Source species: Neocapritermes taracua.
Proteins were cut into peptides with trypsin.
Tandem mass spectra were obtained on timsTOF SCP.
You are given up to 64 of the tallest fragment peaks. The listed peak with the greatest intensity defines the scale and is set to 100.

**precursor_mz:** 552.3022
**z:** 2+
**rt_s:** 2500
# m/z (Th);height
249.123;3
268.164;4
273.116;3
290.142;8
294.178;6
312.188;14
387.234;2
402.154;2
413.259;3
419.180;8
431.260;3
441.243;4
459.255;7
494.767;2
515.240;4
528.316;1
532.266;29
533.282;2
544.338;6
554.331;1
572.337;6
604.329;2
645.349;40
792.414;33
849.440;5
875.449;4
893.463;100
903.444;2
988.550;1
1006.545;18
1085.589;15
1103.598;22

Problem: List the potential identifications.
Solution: PITFLLEDR - 99%

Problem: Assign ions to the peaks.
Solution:
249.123  internal-TF
273.116  y2-NH3+
290.142  y2+
294.178  b3-H2O+
312.188  b3+
402.154  y3-NH3+
419.180  y3+
431.260  a4+
441.243  b4-H2O+
459.255  b4+
494.767  y8-H2O++
515.240  y4-NH3+
532.266  y4+
554.331  b5-H2O+
572.337  b5+
645.349  y5+
792.414  y6+
875.449  y7-H2O+
893.463  y7+
1006.545  y8+
1103.598  p+

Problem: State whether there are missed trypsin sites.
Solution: None were missed.

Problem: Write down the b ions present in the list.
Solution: b3, b4 and b5.

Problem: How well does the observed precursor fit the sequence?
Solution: The deviation from the calculated m/z of 552.3084 is -11.2 ppm.